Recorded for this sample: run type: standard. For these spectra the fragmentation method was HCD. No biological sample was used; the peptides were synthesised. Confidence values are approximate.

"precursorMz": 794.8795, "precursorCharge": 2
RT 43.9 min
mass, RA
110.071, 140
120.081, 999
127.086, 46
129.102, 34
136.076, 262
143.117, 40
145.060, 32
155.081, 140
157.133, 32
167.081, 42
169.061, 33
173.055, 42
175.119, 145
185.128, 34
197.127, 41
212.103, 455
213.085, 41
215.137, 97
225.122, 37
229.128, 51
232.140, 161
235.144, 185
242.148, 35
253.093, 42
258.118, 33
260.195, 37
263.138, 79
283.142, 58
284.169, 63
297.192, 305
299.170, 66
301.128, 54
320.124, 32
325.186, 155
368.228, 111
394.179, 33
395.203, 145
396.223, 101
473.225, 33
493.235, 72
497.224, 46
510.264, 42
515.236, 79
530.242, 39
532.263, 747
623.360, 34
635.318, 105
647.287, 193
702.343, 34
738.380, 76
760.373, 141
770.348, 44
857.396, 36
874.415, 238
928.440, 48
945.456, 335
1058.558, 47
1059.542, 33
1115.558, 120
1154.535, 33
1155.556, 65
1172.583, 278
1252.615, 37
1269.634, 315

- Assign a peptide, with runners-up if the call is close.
  DGFPGGLANLDHYGR, 0.99

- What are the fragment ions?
  110.071 is imm(H); 120.081 is imm(F); 127.086 is PG-CO internal; 136.076 is imm(Y); 145.060 is a2; 155.081 is PG internal; 157.133 is LA-CO internal; 173.055 is b2; 175.119 is y1; 185.128 is LA internal; 212.103 is PGG internal; 232.140 is y2; 242.148 is GLA internal; 253.093 is DH internal; 299.170 is LAN internal; 301.128 is HY internal; 320.124 is b3; 325.186 is PGGL internal; 395.203 is y3; 396.223 is PGGLA internal; 473.225 is y8++; 510.264 is PGGLAN internal; 515.236 is y4-NH3; 532.263 is y4; 635.318 is y12++; 647.287 is y5; 760.373 is y6; 857.396 is y7-NH3; 874.415 is y7; 945.456 is y8; 1115.558 is y10; 1155.556 is y11-NH3; 1172.583 is y11; 1252.615 is y12-NH3; 1269.634 is y12

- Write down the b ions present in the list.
  b2 and b3.

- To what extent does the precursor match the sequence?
  The error is +0.9 ppm, given a calculated m/z of 794.8788.